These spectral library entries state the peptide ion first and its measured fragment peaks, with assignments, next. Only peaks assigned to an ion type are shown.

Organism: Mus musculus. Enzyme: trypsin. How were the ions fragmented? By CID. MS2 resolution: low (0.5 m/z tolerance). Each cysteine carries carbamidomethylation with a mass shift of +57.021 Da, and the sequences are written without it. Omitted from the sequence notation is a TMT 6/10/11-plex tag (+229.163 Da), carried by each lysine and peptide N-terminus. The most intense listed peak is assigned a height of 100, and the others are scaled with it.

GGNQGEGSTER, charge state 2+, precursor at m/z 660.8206
388.14 <4> "y3-NH3"
405.22 <2> "y3"
458.26 <9> "b3"
475.22 <2> "y4-NH3"
532.20 <6> "y5-NH3"
549.22 <50> "y5"
550.28 <4> "y5 13C"
558.30 <4> "a4"
586.21 <13> "b4"
643.07 <16> "b5"
652.06 <100> "p-H2O 2+"
735.18 <10> "y7"
744.22 <6> "a6"
772.30 <61> "b6"
829.27 <10> "b7"
863.30 <5> "y8"
898.20 <3> "b8-H2O"
916.36 <14> "b8"
999.38 <3> "b9-H2O"
1017.25 <8> "b9 or y10-NH3"
1034.27 <6> "y10"
1128.26 <4> "b10-H2O"
1146.62 <44> "b10"
Est. probability: 99%

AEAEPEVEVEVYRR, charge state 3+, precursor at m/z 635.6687
297.40 <20> "y4 2+"
411.48 <56> "y6 2+"
430.15 <12> "b2"
477.19 <11> "y3-NH3"
478.33 <13> "b7 2+"
501.26 <12> "b3"
525.54 <88> "y8 2+"
576.22 <12> "y4-NH3"
593.17 <12> "y4"
705.31 <20> "y5-NH3"
722.53 <13> "y5"
738.51 <21> "y12 2+"
856.32 <52> "b6"
857.35 <23> "b6 13C"
866.25 <100> "b13 2+"
933.31 <9> "y7-NH3"
955.56 <10> "b7"
1084.36 <16> "b8"
1085.36 <10> "b8 13C"
Est. probability: 99%

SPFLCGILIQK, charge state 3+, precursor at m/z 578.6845
309.16 <5> "y3 2+"
376.25 <27> "y1"
377.20 <3> "y1 13C"
502.76 <24> "b7 2+"
504.19 <38> "y2"
505.17 <6> "y2 13C"
550.06 <2> "b8-H2O 2+"
559.33 <64> "b8 2+"
561.01 <3> "b3"
572.52 <15> "p-H2O 3+"
615.83 <100> "b9 2+"
617.20 <16> "y3"
618.25 <4> "y3 13C"
679.82 <5> "b10 2+"
730.27 <6> "y4"
891.10 <2> "b6"
1004.28 <5> "b7"
1117.36 <4> "b8"
Est. probability: 99%

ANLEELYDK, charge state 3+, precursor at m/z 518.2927
327.67 <21> "y3 2+"
376.22 <96> "y1"
377.22 <6> "y1 13C"
393.67 <11> "b5 2+"
448.76 <9> "y5 2+"
450.19 <100> "b6 2+"
473.21 <6> "y2-H2O"
491.16 <81> "y2"
492.16 <9> "y2 13C"
500.21 <22> "a3"
512.18 <24> "p-H2O 3+"
531.77 <80> "b7 2+"
589.28 <20> "b8 2+"
654.32 <91> "y3"
786.13 <25> "b5"
787.10 <5> "b5 13C"
899.30 <38> "b6"
900.33 <6> "b6 13C"
Est. probability: 99%

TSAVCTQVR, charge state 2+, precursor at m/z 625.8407
303.16 <5> "a1"
331.19 <7> "b1"
418.23 <6> "b2"
489.11 <17> "b3"
588.12 <26> "b4"
616.85 <100> "p-H2O 2+"
663.09 <10> "y5"
748.30 <14> "b5"
762.16 <11> "y6"
833.14 <9> "y7"
849.29 <6> "b6"
920.20 <29> "y8"
977.34 <17> "b7"
1076.41 <22> "b8"
Est. probability: 99%